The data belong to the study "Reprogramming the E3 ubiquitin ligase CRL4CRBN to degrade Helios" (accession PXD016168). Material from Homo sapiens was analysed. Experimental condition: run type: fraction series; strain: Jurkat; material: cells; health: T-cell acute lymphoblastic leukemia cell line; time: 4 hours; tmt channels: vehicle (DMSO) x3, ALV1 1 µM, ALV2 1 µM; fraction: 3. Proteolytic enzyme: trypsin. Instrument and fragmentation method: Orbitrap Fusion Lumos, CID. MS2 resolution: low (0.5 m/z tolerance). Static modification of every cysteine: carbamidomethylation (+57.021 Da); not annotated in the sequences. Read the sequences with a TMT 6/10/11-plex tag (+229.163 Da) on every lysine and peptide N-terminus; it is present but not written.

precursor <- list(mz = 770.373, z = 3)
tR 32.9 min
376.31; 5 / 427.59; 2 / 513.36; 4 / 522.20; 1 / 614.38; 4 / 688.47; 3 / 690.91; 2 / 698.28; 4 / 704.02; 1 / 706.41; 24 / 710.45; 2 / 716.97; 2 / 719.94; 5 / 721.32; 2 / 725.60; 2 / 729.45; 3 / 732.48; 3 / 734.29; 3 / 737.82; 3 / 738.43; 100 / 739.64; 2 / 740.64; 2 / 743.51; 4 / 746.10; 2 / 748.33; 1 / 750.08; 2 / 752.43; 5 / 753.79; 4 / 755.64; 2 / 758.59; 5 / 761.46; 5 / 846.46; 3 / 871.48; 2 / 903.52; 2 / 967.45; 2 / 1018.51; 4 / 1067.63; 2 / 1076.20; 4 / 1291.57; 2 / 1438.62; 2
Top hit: WSGQSAGGCGNFQETHK
Probability: 99%
Lower-ranked matches: nothing close
Modified residues: only the fixed ones | Formula: C93[13C]8H151N27[15N]2O31S | Monoisotopic mass: 2308.1061 Da | Matched intensity: 19% | Backbone bonds with an ion: 9 of 16 | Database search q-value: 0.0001 | From protein: Calpain-7 (CAPN7, Q9Y6W3) | Location: 696-712 | Species: Homo sapiens | Measured neutral mass: 2308.097 Da
Fragment annotation:
376.31: y_1
513.36: y_2
614.38: y_3
743.51: y_4
871.48: y_5
1018.51: y_6
732.48: y_11^2+
688.47: b_4
846.46: b_6
903.52: b_7
1291.57: b_11
1438.62: b_12
719.94: b_12^2+
967.45: b_16^2+